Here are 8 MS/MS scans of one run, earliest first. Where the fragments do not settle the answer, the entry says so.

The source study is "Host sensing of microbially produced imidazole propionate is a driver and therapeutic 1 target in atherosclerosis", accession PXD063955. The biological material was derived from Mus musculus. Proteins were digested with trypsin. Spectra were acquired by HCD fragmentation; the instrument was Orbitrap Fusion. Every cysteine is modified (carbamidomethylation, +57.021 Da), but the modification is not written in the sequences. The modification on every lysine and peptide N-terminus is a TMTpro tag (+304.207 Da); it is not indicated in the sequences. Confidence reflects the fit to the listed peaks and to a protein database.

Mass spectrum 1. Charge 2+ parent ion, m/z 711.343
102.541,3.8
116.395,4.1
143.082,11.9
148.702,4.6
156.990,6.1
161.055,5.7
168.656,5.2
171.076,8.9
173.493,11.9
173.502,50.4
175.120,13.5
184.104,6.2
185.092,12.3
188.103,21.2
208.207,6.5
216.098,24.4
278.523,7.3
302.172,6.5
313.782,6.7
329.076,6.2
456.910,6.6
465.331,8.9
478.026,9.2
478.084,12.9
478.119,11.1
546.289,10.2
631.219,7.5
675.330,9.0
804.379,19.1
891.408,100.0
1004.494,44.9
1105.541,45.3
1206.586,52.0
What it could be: unknown

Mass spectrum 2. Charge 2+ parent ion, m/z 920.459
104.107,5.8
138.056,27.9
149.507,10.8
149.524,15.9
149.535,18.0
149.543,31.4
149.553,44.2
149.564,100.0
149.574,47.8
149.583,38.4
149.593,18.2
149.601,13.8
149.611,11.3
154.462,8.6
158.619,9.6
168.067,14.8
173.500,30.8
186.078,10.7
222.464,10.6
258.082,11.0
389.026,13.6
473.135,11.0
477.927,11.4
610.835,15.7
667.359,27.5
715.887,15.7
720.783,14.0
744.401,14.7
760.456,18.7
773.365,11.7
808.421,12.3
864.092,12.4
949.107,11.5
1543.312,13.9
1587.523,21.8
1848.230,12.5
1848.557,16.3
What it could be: no confident match

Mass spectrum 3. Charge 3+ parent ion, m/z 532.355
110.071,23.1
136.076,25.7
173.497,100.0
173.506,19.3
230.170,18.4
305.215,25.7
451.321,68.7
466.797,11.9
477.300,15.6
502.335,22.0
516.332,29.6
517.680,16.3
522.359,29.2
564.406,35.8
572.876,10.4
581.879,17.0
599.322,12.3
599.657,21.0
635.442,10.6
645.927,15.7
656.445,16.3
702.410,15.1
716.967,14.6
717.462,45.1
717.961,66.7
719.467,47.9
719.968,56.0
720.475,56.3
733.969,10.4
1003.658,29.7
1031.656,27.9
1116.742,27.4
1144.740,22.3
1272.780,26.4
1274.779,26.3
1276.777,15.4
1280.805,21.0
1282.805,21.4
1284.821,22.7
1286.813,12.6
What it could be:
  RLVTTGVLK (uncertain)
Peak identities: 451.321 is y1 | 564.406 is y2 | 466.797 is b6++ | 1031.656 is b7 | 516.332 is b7++ | 1144.740 is b8 | 572.876 is b8++ | 1003.658 is y7-H2O | 1116.742 is y8-H2O | 656.445 is b3-NH3 | 305.215 is whole tag

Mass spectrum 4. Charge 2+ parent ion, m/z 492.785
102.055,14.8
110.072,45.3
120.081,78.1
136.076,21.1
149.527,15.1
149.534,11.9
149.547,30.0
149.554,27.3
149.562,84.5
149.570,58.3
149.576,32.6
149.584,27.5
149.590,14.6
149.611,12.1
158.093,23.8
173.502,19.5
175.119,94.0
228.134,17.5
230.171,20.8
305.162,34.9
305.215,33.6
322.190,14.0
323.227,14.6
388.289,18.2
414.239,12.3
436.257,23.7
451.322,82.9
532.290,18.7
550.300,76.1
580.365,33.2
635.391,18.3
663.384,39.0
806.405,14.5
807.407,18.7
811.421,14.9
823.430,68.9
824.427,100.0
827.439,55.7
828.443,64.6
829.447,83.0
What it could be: unidentified

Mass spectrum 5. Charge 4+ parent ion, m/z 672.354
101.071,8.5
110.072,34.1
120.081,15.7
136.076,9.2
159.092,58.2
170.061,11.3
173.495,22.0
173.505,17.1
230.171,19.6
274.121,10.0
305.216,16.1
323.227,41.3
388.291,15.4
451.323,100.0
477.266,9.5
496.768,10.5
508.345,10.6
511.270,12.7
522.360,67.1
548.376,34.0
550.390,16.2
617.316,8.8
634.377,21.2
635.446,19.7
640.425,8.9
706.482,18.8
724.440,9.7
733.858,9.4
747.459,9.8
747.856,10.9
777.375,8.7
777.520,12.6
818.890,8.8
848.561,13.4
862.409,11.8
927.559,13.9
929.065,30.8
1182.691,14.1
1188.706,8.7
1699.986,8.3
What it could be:
  WSSCNIFSTQDHAAAAIAK (probable)
Calculated mass: 2685.3830 Da
Peak identities: 451.323 is y1 | 522.360 is y2 | 635.446 is y3 | 706.482 is y4 | 777.520 is y5 | 848.561 is y6 | 101.071 is Q immonium | 110.072 is H immonium | 120.081 is F immonium | 159.092 is W immonium | 305.216 is whole tag

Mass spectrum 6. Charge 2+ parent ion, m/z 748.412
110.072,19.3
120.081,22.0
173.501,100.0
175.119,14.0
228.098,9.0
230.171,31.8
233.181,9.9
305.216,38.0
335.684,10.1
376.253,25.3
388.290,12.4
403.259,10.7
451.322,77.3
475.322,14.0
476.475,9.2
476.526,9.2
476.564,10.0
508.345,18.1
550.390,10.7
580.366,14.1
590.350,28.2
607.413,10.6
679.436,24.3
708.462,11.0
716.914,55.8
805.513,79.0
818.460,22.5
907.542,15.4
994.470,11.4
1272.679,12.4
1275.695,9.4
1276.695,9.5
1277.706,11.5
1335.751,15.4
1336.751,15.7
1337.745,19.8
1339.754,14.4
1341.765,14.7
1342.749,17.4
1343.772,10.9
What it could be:
  AVDHM(+15.99)NGK (favoured)
Peak identities: 451.322 is y1 | 508.345 is y2 | 376.253 is b1 | 475.322 is b2 | 590.350 is b3 | 110.072 is H immonium | 305.216 is whole tag

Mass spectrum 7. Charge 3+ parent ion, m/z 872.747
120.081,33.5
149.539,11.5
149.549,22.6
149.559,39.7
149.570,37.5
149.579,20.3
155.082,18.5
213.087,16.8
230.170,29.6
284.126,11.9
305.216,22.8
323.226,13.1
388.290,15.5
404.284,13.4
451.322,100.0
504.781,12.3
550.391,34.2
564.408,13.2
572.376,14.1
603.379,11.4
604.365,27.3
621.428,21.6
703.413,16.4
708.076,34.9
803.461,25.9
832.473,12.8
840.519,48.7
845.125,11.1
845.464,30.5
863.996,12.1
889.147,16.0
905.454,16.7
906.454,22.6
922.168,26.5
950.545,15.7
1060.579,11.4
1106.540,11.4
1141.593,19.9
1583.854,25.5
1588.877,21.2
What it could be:
  GPIMLDEVECTGTESSLASCR (uncertain)
Peak identities: 572.376 is b3 | 703.413 is b4 | 1060.579 is b7 | 305.216 is whole tag

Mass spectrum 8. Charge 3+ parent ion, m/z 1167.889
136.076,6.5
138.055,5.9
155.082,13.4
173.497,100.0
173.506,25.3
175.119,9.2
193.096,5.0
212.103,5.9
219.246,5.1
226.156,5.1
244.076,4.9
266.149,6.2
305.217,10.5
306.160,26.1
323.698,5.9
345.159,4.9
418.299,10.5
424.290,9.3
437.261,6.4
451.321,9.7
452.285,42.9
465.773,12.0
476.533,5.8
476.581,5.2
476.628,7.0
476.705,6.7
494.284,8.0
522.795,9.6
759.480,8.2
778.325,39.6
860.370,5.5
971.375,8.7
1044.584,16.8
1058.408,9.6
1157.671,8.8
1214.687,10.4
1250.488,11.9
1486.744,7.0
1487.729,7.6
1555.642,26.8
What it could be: unidentified